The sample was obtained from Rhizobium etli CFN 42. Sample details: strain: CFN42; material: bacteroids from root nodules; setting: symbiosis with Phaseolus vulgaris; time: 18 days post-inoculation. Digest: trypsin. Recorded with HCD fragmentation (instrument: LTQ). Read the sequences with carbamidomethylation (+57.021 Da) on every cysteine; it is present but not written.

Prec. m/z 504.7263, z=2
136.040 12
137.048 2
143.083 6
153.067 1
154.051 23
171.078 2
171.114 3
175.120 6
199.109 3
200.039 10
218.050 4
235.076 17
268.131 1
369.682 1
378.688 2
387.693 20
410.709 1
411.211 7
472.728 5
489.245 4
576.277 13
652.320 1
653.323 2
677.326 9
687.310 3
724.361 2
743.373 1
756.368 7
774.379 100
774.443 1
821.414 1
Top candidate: SM[Oxidation]PTSGAADR [confident]
Molecular formula: C38H65N13O17S | Calculated mass: 1007.4342 Da | Precursor mass error: +3.8 ppm | Explained intensity: 73% | Bonds covered: 5 of 9
Fragment annotation: 143.08 [int(AA)] | 171.08 [b2-CH4SO] | 171.11 [int(PT-CO)] | 175.12 [y1] | 199.11 [int(PT)] | 235.08 [b2] | 268.13 [b3-CH4SO] | 378.69 [y8-H2O²⁺] | 387.69 [y8²⁺] | 472.73 [p-CH4SO²⁺] | 489.25 [y5] | 576.28 [y6] | 677.33 [y7] | 756.37 [y8-H2O] | 774.38 [y8]